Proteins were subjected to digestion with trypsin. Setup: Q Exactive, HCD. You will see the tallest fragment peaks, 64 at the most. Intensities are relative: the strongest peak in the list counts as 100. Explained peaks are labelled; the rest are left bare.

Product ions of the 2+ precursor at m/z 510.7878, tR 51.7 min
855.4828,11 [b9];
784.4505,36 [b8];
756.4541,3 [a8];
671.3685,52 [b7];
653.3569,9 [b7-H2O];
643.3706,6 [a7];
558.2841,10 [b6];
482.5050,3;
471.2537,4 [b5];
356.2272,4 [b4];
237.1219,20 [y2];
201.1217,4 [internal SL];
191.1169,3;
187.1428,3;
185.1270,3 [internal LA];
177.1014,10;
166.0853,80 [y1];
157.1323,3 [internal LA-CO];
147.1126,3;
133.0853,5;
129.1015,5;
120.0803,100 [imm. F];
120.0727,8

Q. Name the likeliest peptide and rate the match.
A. KGAVDSLLAF (99%)

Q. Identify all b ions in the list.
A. b4, b5, b6, b7, b8 and b9.

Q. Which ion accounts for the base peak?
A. The peak at m/z 120.0803 belongs to imm. F, i.e. the immonium ion of phenylalanine.

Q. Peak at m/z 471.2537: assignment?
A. The peak at m/z 471.2537 comes from b5, that is, the first 5 residues (KGAVD), charge 1+.